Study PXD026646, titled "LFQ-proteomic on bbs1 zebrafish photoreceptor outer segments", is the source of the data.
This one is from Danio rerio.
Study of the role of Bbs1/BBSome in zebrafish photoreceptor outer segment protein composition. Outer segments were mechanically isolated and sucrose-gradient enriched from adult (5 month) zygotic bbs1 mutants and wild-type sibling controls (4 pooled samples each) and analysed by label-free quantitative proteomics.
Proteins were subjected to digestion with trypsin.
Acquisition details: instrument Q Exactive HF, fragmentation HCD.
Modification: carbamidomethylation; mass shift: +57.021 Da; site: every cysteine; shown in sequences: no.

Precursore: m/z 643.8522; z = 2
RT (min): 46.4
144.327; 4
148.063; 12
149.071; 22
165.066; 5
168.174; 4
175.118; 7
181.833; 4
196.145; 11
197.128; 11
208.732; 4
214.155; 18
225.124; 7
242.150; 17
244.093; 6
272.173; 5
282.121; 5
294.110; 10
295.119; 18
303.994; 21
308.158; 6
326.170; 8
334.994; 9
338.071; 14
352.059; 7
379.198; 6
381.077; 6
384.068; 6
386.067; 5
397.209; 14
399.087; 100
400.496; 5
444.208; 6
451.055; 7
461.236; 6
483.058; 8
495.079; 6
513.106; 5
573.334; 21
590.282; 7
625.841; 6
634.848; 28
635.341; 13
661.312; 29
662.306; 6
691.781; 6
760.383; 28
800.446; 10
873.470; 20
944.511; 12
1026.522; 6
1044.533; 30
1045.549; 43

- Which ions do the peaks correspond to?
  * 214.16 = a2
* 225.12 = b2-NH3
* 242.15 = b2
* 326.17 = b3-NH3
* 397.21 = b4-NH3
* 444.21 = y4-NH3
* 461.24 = y4
* 590.28 = y5
* 634.85 = precursor-H2O++
* 635.34 = precursor-NH3++
* 661.31 = y6
* 760.38 = y7
* 873.47 = y8
* 944.51 = y9
* 1045.55 = y10

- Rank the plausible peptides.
  QLTALVAEQGEK 99%

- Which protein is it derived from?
  Methionine--tRNA ligase, cytoplasmic (mars1, A0AB32TPL0), residues 885 to 896.

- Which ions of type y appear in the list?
  y4, y5, y6, y7, y8, y9 and y10.

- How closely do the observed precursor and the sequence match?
  The theoretical m/z is 643.8512, which gives an error of +1.6 ppm.

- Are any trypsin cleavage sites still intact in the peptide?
  The peptide contains none.